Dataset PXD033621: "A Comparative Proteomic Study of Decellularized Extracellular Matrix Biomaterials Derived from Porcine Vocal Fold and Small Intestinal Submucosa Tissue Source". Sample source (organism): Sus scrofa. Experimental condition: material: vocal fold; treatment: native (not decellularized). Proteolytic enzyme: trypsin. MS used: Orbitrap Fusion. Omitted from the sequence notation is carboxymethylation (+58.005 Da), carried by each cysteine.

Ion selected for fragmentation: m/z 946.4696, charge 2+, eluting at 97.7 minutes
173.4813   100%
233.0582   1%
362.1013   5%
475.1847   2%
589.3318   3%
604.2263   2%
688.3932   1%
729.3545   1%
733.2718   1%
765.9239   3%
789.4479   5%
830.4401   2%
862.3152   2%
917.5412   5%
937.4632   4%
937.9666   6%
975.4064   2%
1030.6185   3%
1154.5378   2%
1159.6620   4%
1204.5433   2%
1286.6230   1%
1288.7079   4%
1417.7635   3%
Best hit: CAELEEELKTVTNNLK
Match confidence: 99%
Lower-ranked matches: none found
Modified residues: only the fixed ones
Chemical formula: C79H134N20O31S
Matched intensity: 36%
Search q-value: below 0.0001
Measured neutral mass: 1890.925 Da
Residues whose order the peaks leave open: C1-A2, T12-K16
Assignments: y5 = 589.3318 | y6 = 688.3932 | y7 = 789.4479 | y8 = 917.5412 | y9 = 1030.6185 | y10 = 1159.6620 | y11 = 1288.7079 | y12 = 1417.7635 | y13 2+ = 765.9239 | y14 2+ = 830.4401 | b2 = 233.0582 | b3 = 362.1013 | b4 = 475.1847 | b5 = 604.2263 | b6 = 733.2718 | b7 = 862.3152 | b8 = 975.4064 | b10 = 1204.5433 | p-H2O 2+ = 937.4632 | p-NH3 2+ = 937.9666